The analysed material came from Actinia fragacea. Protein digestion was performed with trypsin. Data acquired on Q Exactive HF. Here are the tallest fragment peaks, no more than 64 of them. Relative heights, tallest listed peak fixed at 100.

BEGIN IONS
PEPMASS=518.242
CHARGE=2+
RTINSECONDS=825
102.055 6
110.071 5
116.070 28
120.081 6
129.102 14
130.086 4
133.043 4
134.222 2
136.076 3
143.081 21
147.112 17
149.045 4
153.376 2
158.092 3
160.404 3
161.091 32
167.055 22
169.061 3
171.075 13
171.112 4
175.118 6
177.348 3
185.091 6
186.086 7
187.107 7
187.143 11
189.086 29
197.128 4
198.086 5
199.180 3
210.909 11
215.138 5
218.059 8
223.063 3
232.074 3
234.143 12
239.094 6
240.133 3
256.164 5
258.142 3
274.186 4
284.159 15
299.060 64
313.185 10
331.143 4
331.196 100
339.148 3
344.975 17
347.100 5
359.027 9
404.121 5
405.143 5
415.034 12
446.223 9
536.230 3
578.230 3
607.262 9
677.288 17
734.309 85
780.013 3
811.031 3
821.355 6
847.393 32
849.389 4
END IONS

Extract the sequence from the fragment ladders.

A neutral mass of 1034.469 Da follows from the precursor at m/z 518.242 with charge 2+.

y series, C-terminal end first, starting from the mass of water plus a proton (19.018):
y1 147.112: +128.094 = K
y2 234.143: +87.031 = S
y3 331.196: +97.053 = P
y4 446.223: +115.027 = D
y6 677.288: +231.065 = possibly A + C(+57.02)
y7 734.309: +57.021 = G
y8 847.393: +113.084 = L/I
End of the y ladder to MH+: 188.08 = possibly S + T

Sequence with mass gaps: <188.08>LG<231.065>DPSK. Read L as L or I.

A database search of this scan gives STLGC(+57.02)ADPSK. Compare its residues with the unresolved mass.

- ST: calculated 188.080, observed 188.08
- C(+57.02)A: calculated 231.068, observed 231.065
Calculated mass 1034.470 Da; observed 1034.469 Da.

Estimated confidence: confident, 99%
Explained peaks: 331.196 = y3 | 734.309 = y7 | 161.091 = a2 | 847.393 = y8 | 189.086 = b2 | 677.288 = y6 | 147.112 = y1 | 284.159 = b3-H2O | 129.102 = y1-H2O | 171.075 = b2-H2O | 234.143 = y2 | 187.143 = internal TL-CO | 313.185 = y3-H2O | 446.223 = y4 | 218.059 = internal GC(+57.02) | 185.091 = internal PS | 347.100 = internal C(+57.02)AD | 215.138 = internal TL | 404.121 = internal GC(+57.02)AD | 130.086 = y1-NH3 | 197.128 = internal TL-H2O | 133.043 = imm. C(cam) | 171.112 = internal LG | 331.143 = internal LGC(+57.02) | 232.074 = internal C(+57.02)A | 339.148 = y6 2+